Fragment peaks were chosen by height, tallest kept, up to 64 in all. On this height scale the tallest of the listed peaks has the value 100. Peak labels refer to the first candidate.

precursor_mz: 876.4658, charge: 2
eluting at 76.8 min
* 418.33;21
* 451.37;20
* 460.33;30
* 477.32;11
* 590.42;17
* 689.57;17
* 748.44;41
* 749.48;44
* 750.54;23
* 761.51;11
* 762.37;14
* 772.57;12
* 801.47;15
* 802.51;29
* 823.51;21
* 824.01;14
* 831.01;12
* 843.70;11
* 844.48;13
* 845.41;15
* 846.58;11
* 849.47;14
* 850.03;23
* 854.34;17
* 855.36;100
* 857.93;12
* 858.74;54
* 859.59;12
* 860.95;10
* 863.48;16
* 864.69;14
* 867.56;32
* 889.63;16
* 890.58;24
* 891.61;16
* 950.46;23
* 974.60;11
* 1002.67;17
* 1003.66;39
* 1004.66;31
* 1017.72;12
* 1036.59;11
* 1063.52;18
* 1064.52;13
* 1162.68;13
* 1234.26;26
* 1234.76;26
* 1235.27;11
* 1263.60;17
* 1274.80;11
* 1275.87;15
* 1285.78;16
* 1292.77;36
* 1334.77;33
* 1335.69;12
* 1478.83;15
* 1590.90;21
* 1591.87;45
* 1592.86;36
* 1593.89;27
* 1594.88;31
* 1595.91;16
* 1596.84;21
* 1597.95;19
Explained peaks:
y4: 460.33
y8: 863.48
y9 +S: 950.46
y10 +L: 1063.52
y11 +V: 1162.68
y12 +T: 1263.60
y13 +A: 1334.77
b1 +[+304.2071]-L: 418.33
b3 +AT: 590.42
b4 +V: 689.57
b5 +L: 802.51
b6 +S: 889.63
b8 +GA: 1017.72
b10 +C[+57.0215]D: 1292.77
b12 +GE: 1478.83
y8-H2O: 845.41
b10-H2O: 1274.80
precursor-H2O(2+): 867.56
y10 13C: 1064.52
y13 13C: 1335.69
Call: [+304.2071]-LATVLSGAC[+57.0215]DGEVR (very high)
PTMs: a TMTpro tag on the N-terminus and carbamidomethylation on C9; Formula: C67[13C]7H127N19[15N]2O25S; Monoisotopic mass: 1750.9208 Da; Precursor mass error: -2.2 ppm; Cleavages seen: 9 of 13; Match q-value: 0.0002; Protein: DDB1- and CUL4-associated factor 13 (DCAF13, Q9NV06); Taxon: Homo sapiens

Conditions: Species: Homo sapiens. Experimental condition: material: cultured cells; extract: OOPS interface (RNA-bound proteins); mixed conditions: mesothelioma patient-derived cell lines 7T, 8T, 13T and healthy primary control cells. Digestion of the proteins employed trypsin. Spectra from Orbitrap Fusion Lumos, fragmentation method CID. Fragment tolerance: 0.5 m/z.